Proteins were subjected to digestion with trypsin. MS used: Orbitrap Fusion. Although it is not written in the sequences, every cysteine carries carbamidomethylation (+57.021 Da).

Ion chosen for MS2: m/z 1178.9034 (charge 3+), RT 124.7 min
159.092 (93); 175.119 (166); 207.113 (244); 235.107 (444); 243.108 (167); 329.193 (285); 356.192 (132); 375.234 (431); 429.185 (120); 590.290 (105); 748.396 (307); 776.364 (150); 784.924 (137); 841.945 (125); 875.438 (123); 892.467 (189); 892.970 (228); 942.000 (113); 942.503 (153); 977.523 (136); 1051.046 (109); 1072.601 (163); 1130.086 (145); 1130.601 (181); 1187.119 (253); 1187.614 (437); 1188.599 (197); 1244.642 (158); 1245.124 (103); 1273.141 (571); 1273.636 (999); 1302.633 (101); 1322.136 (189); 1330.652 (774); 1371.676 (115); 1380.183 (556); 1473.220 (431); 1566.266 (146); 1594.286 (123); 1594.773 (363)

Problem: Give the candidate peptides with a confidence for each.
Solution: AYIGGQWVDGDNGTFAVTNPARGDVIAEVADLSR
Chance of being right: 90%

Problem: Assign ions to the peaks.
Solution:
175.119  y1
375.234  y3
1072.601  y10
1187.614  y11
1244.642  y12
784.924  y15^2
841.945  y16^2
892.467  y17^2
942.000  y18^2
977.523  y19^2
1051.046  y20^2
1130.086  y22^2
1187.119  y23^2
1273.141  y25^2
1330.652  y26^2
1380.183  y27^2
1473.220  y28^2
1594.286  y31^2
235.107  b2
590.290  b6
776.364  b7
875.438  b8
1322.136  y26-17^2
1371.676  y27-17^2
207.113  a2
243.108  int. GGQ
356.192  int. IGGQ
429.185  int. GGQW
159.092  immonium W
892.970  y17^2 isotope
942.503  y18^2 isotope
1273.636  y25^2 isotope

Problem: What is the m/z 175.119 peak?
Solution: Peak at m/z 175.119, assigned y1: the last residue (R), charge 1+.

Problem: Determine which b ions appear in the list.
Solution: b2, b6, b7 and b8.

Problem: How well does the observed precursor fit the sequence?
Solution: The expected m/z is 1178.9131, making the error -8.2 ppm.

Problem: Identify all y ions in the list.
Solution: y1, y3, y10, y11, y12, y15, y16, y17, y18, y19, y20, y22, y23, y25, y26, y27, y28 and y31.